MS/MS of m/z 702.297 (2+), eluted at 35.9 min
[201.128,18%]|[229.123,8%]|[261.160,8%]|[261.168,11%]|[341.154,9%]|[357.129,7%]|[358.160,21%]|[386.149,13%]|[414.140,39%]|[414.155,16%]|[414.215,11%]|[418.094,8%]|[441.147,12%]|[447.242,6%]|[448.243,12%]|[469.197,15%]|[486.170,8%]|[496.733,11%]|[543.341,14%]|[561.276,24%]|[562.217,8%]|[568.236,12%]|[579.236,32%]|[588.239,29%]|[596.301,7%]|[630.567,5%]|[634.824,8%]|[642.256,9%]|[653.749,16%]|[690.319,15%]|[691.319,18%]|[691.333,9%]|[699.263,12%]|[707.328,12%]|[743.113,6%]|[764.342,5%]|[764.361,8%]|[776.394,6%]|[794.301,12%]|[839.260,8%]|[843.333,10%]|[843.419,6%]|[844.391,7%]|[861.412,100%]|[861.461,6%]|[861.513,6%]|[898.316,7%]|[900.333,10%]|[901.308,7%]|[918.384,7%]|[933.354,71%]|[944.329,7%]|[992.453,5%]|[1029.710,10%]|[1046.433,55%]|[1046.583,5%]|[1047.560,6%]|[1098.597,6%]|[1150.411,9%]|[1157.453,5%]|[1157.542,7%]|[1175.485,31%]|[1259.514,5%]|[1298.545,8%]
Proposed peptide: DLELY(ph)ENWNK (prob. 0.99)
Modified residues: phosphorylation on Y5
Theoretical neutral mass: 1402.5806 Da
Intensity explained: 35%
Taxon: Homo sapiens
Residues the ladder does not order: D1-L2, N9-K10
Peaks accounted for: 933.354 -> y6, 1046.433 -> y7, 579.236 -> y8-H2O^2+, 1175.485 -> y8, 588.239 -> y8^2+, 561.276 -> y4, 358.160 -> b3, 690.319 -> y5, 843.333 -> b6, 229.123 -> b2, 261.160 -> y2, 447.242 -> y3, 1157.453 -> y8-H2O

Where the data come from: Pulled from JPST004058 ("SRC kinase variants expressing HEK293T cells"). The sample derives from Homo sapiens. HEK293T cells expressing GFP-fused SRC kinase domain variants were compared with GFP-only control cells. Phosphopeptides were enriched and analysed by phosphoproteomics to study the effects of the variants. Protease used: trypsin.